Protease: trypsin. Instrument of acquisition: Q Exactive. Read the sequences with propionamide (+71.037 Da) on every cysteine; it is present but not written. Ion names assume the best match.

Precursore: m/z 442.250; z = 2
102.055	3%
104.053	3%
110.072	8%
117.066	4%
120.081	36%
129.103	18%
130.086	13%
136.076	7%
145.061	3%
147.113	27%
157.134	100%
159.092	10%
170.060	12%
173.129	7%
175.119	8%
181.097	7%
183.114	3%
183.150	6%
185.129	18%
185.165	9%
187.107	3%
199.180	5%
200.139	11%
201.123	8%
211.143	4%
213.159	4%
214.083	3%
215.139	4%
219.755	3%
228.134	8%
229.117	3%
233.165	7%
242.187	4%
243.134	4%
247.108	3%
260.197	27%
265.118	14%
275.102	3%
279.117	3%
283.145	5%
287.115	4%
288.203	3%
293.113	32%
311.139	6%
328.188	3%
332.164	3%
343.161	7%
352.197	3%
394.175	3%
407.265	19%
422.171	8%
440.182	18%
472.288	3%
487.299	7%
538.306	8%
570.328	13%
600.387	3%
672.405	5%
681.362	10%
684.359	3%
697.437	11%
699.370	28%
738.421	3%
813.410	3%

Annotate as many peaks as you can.
147.113 y1+ +K
260.197 y2+ +L
407.265 y3+ +F
570.328 y4+ +Y
699.370 y5+ +E
185.129 b2+ +AI
129.103 y1-H2O+
130.086 y1-NH3+
242.187 y2-H2O+
681.362 y5-H2O+
157.134 a2+
215.139 IE-CO internal
243.134 IE internal
265.118 EY-CO internal
275.102 EY-H2O internal
283.145 YF-CO internal
293.113 EY internal
311.139 YF internal
422.171 EYF-H2O internal
440.182 EYF internal
102.055 imm(E)
120.081 imm(F)
136.076 imm(Y)

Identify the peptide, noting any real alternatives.
AIEYFLK
Match confidence: 0.99
Lower-ranked matches: nothing close

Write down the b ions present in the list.
b2.

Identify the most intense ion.
Ion a2+ is the peak at m/z 157.134: the first 2 residues (AI), charge 1+, minus CO.

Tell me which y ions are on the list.
y1, y2, y3, y4 and y5.

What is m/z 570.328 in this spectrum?
m/z 570.328 is identified as y4+, representing the last 4 residues (YFLK), charge 1+.